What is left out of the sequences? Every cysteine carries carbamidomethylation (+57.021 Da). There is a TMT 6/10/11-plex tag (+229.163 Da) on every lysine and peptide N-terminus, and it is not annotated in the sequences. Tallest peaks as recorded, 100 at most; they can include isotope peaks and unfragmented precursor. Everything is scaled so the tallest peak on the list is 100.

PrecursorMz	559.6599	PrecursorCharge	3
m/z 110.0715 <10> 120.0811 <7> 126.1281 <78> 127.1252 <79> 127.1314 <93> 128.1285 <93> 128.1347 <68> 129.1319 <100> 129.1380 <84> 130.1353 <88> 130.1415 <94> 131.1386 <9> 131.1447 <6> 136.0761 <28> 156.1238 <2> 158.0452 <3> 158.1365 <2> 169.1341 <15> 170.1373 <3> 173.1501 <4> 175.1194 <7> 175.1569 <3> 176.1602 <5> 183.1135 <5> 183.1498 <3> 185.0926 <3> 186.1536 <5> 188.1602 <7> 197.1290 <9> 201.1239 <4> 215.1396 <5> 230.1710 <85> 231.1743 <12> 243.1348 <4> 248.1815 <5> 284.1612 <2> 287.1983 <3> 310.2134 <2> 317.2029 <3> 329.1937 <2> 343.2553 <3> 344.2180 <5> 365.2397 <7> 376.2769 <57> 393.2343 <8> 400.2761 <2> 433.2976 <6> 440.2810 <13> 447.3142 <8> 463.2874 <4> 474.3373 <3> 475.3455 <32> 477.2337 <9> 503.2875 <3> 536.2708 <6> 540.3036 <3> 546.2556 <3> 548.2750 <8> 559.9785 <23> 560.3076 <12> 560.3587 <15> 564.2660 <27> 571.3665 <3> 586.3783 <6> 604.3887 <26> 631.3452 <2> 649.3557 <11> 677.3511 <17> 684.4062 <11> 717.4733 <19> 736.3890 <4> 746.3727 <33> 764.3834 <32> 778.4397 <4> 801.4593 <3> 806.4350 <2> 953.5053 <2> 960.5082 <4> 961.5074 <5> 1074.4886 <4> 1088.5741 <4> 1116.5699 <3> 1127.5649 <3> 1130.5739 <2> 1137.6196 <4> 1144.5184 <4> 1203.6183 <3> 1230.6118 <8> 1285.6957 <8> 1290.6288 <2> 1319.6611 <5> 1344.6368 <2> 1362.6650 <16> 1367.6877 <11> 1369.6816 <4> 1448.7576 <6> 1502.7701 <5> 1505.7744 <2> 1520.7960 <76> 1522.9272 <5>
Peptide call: SCSISPVLEVK (99%)
Modified residues: only the fixed ones; Formula: C68[13C]8H131N15[15N]2O22S; Calculated monoisotopic mass: 1675.9584 Da; Bond coverage: 9 of 10; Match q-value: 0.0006; Observed mass: 1675.958 Da
Annotation: 126.1281 reporter, 127.1252 reporter, 127.1314 reporter, 128.1285 reporter, 128.1347 reporter, 129.1319 reporter, 129.1380 reporter, 130.1353 reporter, 130.1415 reporter, 131.1386 reporter, 131.1447 reporter, 230.1710 intact tag, 231.1743 intact tag iso1, 284.1612 internal-SPV, 310.2134 internal-PVL, 317.2029 b1, 376.2769 y1, 475.3455 y2, 477.2337 b2, 536.2708 a3, 546.2556 b3-H2O, 564.2660 b3, 586.3783 y3-H2O, 604.3887 y3, 649.3557 a4, 677.3511 b4, 717.4733 y4, 736.3890 a5, 746.3727 b5-H2O, 764.3834 b5, 960.5082 b7

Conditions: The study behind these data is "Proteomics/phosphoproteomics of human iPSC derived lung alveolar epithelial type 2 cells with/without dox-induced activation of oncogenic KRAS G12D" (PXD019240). Species: Homo sapiens. Experimental condition: strain: iPSC line with NKX2-1 GFP and SFTPC tdTomato reporters; material: iPSC-derived alveolar epithelial type 2 cells; genotype: doxycycline-inducible KRAS G12D in AAVS1; extract: whole proteome; tmt mix: doxycycline vs vehicle. Proteins were subjected to digestion with trypsin. Instrument of acquisition: Q Exactive HF-X. These are deconvoluted peaks, so an ion of higher charge, the precursor included, can appear at its 1+ m/z.